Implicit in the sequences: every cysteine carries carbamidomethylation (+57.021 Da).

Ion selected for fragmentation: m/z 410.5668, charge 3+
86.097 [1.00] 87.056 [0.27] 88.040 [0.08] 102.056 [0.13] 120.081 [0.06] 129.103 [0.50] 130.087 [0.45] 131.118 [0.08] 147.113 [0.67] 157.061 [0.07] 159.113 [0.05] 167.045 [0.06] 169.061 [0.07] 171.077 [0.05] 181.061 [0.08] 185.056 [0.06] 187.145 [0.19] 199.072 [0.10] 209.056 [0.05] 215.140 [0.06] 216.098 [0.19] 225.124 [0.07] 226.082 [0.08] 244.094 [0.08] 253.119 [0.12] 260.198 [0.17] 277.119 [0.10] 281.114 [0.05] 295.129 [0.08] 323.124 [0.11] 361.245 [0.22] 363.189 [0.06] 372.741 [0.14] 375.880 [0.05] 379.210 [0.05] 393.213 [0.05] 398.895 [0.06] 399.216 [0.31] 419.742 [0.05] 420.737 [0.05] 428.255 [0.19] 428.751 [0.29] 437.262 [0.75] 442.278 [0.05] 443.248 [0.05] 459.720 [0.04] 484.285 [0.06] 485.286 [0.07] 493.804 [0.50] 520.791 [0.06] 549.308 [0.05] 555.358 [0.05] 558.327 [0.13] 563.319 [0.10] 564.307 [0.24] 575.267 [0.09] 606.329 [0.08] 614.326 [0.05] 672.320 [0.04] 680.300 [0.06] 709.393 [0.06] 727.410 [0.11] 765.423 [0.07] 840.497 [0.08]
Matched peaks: {"147.113": "y(1)", "260.198": "y(2)", "361.245": "y(3)", "372.741": "y(6)^2", "437.262": "y(7)^2", "493.804": "y(8)^2", "558.327": "y(9)^2", "244.094": "b(2)", "129.103": "y(1)-H2O", "130.087": "y(1)-NH3", "428.255": "y(7)-H2O^2", "428.751": "y(7)-NH3^2", "485.286": "y(8)-NH3^2", "226.082": "b(2)-H2O", "87.056": "a(1)", "216.098": "a(2)", "187.145": "int. IT-CO", "215.140": "int. IT", "86.097": "Imm-L/I", "102.056": "Imm-E"}
Rank 1: NELERNITIK 99%
Share of listed intensity explained: 64%; Bonds covered: 7 of 9; Measured neutral mass: 1228.679 Da; Residues whose order the peaks leave open: R5-I7
Likely also present: VSVRIPPDSEK/3 at m/z 409.56, with y(3) 363.189, b(4) 442.278, y(5) 575.267, y(6) 672.320

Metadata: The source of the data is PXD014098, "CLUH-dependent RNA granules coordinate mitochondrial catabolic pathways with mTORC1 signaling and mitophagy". The sample analysed here came from Mus musculus. Sample details: material: primary hepatocytes; genotype: liver-specific Cluh knockout. Proteins were digested with trypsin. MS2 spectra: HCD, acquired on Q Exactive.